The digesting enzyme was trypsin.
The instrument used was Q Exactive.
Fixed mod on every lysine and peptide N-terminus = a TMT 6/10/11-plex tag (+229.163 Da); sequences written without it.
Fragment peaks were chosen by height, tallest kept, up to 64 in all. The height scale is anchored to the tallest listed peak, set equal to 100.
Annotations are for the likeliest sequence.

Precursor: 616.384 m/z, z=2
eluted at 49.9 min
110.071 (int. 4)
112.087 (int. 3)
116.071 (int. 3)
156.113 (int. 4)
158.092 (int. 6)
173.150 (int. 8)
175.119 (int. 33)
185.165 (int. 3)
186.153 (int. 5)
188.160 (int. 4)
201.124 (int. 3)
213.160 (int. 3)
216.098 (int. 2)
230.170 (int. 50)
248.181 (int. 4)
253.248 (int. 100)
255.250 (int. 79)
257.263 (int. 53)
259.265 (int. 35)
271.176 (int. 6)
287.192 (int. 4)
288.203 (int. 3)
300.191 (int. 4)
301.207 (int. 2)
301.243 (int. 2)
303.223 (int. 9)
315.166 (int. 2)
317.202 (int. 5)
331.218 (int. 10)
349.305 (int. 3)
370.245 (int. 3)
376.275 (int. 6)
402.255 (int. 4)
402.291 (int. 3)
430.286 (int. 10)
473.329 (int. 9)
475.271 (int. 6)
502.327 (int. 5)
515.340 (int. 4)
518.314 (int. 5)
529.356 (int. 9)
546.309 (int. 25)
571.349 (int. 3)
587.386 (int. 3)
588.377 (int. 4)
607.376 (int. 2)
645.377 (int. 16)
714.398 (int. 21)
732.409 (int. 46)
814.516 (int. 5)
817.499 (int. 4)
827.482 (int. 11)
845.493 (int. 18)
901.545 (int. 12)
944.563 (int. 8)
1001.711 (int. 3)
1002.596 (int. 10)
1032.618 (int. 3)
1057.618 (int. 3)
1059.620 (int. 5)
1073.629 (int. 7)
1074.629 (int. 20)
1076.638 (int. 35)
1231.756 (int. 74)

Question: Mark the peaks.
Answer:
* 175.119 = y1
* 288.203 = y2
* 587.386 = y5
* 814.516 = y8
* 901.545 = y9
* 331.218 = b1
* 475.271 = b3
* 546.309 = b4
* 645.377 = b5
* 732.409 = b6
* 845.493 = b7
* 944.563 = b8
* 158.092 = y1-NH3
* 271.176 = y2-NH3
* 370.245 = y3-NH3
* 714.398 = b6-H2O
* 827.482 = b7-H2O
* 303.223 = a1
* 518.314 = a4
* 817.499 = a7
* 607.376 = p-H2O++
* 1231.756 = p
* 216.098 = SGA internal
* 300.191 = VSL internal
* 315.166 = SGAV internal
* 112.087 = R-NH3 immonium
* 230.170 = cleaved tag

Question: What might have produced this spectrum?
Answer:
1) TSGAVSLVLR (99%)

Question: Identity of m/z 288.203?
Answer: At m/z 288.203: y2, corresponding to the last 2 residues (LR), charge 1+.

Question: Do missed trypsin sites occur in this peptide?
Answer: No site was missed.